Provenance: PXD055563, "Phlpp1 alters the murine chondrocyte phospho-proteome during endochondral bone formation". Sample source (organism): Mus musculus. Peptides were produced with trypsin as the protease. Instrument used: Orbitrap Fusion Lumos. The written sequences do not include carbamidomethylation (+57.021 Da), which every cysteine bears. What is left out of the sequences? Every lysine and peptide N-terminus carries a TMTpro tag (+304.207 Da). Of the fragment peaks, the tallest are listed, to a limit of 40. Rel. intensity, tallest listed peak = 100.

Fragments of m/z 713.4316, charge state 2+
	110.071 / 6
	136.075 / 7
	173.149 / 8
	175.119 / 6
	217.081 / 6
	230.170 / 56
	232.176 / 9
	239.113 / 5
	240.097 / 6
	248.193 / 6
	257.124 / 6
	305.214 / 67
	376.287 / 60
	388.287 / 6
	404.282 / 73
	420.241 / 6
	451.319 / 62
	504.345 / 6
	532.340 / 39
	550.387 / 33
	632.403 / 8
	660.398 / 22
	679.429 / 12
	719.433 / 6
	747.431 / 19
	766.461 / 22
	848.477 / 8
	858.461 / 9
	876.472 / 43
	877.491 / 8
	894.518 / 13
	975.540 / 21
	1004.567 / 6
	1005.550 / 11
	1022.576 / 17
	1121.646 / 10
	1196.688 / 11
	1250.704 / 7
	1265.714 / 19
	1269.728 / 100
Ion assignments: 451.319: y1 +K, 550.387: y2 +V, 679.429: y3 +E, 766.461: y4 +S, 894.518: y5 +Q, 1022.576: y6 +Q, 404.282: b1 +V, 532.340: b2 +Q, 660.398: b3 +Q, 747.431: b4 +S, 876.472: b5 +E, 975.540: b6 +V, 877.491: y5-NH3, 1004.567: y6-H2O, 1005.550: y6-NH3, 858.461: b5-H2O, 376.287: a1, 504.345: a2, 632.403: a3, 719.433: a4, 848.477: a5, 217.081: internal SE, 257.124: internal QQ, 305.214: tag ion
Rank 1: VQQSEVK 0.99
Modified residues: only the fixed ones | Molecular formula: C50[13C]14H110N12[15N]4O19 | Monoisotopic mass: 1424.8484 Da | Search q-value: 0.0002 | Protein's organism: Mus musculus | Order taken from the database: none